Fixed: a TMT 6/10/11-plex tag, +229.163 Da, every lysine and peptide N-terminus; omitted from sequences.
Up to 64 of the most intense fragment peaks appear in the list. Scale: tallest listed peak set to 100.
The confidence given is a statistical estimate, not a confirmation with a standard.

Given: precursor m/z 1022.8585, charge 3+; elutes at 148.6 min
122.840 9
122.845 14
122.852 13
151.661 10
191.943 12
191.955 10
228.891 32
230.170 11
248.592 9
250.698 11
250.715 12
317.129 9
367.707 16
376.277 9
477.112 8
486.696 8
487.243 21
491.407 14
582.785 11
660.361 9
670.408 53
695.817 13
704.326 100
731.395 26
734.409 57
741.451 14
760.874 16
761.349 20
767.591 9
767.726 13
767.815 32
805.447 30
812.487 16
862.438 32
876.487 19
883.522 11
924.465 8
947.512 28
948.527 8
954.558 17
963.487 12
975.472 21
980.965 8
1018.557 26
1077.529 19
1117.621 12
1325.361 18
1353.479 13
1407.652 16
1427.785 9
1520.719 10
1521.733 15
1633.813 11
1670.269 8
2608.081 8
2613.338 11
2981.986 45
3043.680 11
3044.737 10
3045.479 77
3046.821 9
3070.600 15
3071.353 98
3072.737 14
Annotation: y1 at 376.277, y4 at 734.409, y4++ at 367.707, y5 at 805.447, y6 at 876.487, y7 at 947.512, y8 at 1018.557, y9 at 1117.621, b4 at 660.361, b5 at 731.395, b6 at 862.438, b7 at 963.487, b8 at 1077.529, b11 at 1407.652, b12 at 1520.719, b13 at 1633.813, y4-CH4SO at 670.408, y5-CH4SO at 741.451, y6-CH4SO at 812.487, y7-CH4SO at 883.522, y8-CH4SO at 954.558, internal GQM at 317.129, cleaved tag at 230.170, b12 13C at 1521.733
Putative peptide: MADLAMTNSNELLGQMVAAAAPNM[Oxidation]K (prob. 0.99)
Molecular formula: C123[13C]8H222N32[15N]2O41S4 | Precursor error: +3.7 ppm | Share of listed intensity explained: 38% | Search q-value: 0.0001 | Observed mass: 3065.554 Da | Stretches of unproven order: M1-L4, S9-E11, G14-M16, P22-M24

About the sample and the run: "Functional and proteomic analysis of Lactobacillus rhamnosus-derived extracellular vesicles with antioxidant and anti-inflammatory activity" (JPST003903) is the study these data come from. The sample is from Lacticaseibacillus rhamnosus. Experimental condition: strain: BS-Pro-8 (KCTC 15876BP); material: bacterial vesicles (extracellular vesicles and cell-derived vesicles, pooled); method: TMT 6-plex, nano-LC C18, Orbitrap Exploris 480; tmt channels: extracellular vesicles and cell-derived vesicles. Digestion was done with trypsin. The fragments were produced by HCD.